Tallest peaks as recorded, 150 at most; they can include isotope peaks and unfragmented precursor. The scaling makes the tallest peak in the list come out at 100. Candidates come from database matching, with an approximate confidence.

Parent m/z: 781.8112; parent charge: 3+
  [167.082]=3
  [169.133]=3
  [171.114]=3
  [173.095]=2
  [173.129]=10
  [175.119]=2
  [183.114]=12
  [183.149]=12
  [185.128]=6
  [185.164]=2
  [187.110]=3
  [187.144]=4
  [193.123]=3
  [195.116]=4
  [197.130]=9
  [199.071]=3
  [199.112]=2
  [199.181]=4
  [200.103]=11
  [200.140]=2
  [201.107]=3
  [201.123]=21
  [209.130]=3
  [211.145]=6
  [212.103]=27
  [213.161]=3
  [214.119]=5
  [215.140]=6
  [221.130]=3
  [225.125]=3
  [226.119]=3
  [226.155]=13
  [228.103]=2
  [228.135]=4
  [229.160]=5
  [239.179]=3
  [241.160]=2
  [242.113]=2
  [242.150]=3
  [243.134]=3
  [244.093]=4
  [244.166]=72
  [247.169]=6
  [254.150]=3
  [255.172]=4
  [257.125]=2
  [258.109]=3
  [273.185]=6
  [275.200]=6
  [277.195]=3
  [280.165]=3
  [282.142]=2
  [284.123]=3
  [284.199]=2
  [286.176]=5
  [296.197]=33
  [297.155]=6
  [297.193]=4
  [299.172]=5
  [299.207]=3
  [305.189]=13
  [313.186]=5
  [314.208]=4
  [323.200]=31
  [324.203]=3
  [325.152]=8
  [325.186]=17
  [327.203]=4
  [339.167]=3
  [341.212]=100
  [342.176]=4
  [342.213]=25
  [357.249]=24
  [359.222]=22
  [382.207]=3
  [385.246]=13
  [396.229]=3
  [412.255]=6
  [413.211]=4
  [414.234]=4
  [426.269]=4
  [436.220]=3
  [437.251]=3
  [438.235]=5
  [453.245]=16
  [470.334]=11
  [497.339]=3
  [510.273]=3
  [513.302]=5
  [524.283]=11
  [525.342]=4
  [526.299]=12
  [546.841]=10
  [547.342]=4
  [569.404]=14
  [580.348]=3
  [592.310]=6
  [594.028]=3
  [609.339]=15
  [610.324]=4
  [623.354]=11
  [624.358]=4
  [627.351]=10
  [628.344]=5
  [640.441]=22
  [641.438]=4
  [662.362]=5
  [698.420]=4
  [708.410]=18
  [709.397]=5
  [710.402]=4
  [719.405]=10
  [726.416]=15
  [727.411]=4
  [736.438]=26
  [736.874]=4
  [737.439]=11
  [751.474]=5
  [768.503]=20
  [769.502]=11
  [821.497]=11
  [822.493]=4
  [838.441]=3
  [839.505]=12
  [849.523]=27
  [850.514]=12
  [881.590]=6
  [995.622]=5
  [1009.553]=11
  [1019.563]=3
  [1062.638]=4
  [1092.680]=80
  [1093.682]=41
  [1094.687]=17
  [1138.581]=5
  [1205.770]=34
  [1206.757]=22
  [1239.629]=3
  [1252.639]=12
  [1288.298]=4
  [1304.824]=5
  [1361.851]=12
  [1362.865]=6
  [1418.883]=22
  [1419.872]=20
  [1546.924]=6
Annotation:
m/z 244.166: y2 +PK
m/z 357.249: y3 +L
m/z 470.334: y4 +L
m/z 569.404: y5 +V
m/z 640.441: y6 +A
m/z 768.503: y7 +Q
m/z 881.590: y8 +I
m/z 995.622: y9 +N
m/z 1092.680: y10 +P
m/z 546.841: y10^2
m/z 1205.770: y11 +L
m/z 1304.824: y12 +V
m/z 1361.851: y13 +G
m/z 1418.883: y14 +G
m/z 1546.924: y15 +Q
m/z 284.199: b3 +LLG
m/z 226.155: y2-H2O
m/z 751.474: y7-NH3
m/z 199.181: a2
m/z 214.119: internal GGV
m/z 257.125: internal AQG
m/z 286.176: internal TIA
m/z 296.197: internal VTI-H2O
m/z 299.172: internal QAV
m/z 299.207: internal LGK
m/z 313.186: internal IAQ
m/z 314.208: internal VTI
m/z 325.186: internal LPN
m/z 327.203: internal GGVL
m/z 342.176: internal QGGV
m/z 385.246: internal VTIA
m/z 412.255: internal IQAV
m/z 414.234: internal TIAQ
m/z 453.245: internal PNIQ
m/z 524.283: internal PNIQA
m/z 623.354: internal PNIQAV
m/z 547.342: y10^2 iso1
m/z 624.358: internal PNIQAV iso1
m/z 769.502: y7 iso1
m/z 1093.682: y10 iso1
m/z 1094.687: y10 iso2
m/z 1362.865: y13 iso1
Peptide: LLGKVTIAQGGVLPNIQAVLLPK with an M+1 precursor, tentative; else LLGKVTIAQ[+0.9840]GGVLPNIQAVLLPK, doubtful
The extra dalton could be deamidation or an isotope peak.
Measured neutral mass: 2342.412 Da (M+1 peak)

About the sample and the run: The sample is from Homo sapiens. Colon mucosal biopsies from gastrointestinal healthy rheumatoid arthritis patients were analysed by label-free proteomics to look for inflammatory bowel disease-related changes. This submission holds only the 11 rheumatoid arthritis patients, each biopsy run in technical triplicate; ulcerative colitis and control samples were deposited separately. Sample conditions: material: colon mucosa biopsy; clinical group: rheumatoid arthritis, gastrointestinal healthy; method: label-free LC-MS/MS, Q Exactive Plus, positive DDA. Protein digestion was performed with trypsin. Peptide fragmentation: HCD.